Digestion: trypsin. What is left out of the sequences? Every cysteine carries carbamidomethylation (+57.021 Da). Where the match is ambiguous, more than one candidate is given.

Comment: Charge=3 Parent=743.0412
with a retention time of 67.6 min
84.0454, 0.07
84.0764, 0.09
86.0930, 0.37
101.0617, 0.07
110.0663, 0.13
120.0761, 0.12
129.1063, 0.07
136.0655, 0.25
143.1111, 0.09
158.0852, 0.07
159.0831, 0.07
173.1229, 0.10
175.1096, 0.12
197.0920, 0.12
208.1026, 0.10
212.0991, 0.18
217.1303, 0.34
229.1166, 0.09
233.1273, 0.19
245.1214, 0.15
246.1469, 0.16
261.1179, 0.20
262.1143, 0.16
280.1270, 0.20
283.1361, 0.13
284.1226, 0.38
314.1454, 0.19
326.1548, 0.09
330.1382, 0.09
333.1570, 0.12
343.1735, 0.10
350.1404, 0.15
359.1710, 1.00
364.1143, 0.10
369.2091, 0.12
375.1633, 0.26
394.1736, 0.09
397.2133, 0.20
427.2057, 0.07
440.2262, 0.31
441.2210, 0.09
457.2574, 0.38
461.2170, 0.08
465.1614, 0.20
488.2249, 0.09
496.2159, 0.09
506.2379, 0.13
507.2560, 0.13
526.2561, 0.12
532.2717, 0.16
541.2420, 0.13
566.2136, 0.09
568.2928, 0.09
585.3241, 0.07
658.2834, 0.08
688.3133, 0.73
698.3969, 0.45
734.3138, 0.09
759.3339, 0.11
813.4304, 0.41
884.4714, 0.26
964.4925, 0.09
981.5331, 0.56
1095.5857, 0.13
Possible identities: {"(pyro)-QAPFNFALPYNPADIQPNAR": "near certain, 99%"}
Modifications: cyclisation to pyroglutamate on the N-terminus
Error: +7.2 ppm
Matched intensity: 55%
Cleavages seen: 13 of 19
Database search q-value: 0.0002
Precursor neutral mass: 2226.102 Da
Residues whose order the peaks leave open: Q1-P3, L8-Y10, P17-N18, A19-R20
Fragment annotation:
246.1469	y2 +AR
457.2574	y4 +PN
585.3241	y5 +Q
698.3969	y6 +I
813.4304	y7 +D
884.4714	y8 +A
981.5331	y9 +P
1095.5857	y10 +N
280.1270	b3 +(pyro)-QAP
427.2057	b4 +F
541.2420	b5 +N
688.3133	b6 +F
759.3339	b7 +A
343.1735	y3-NH3
440.2262	y4-NH3
568.2928	y5-NH3
964.4925	y9-NH3
262.1143	b3-H2O
84.0454	a1
284.1226	internal PAD
333.1570	internal NFA
359.1710	internal PFN
397.2133	internal PADI
506.2379	internal PFNF
658.2834	internal PYNPAD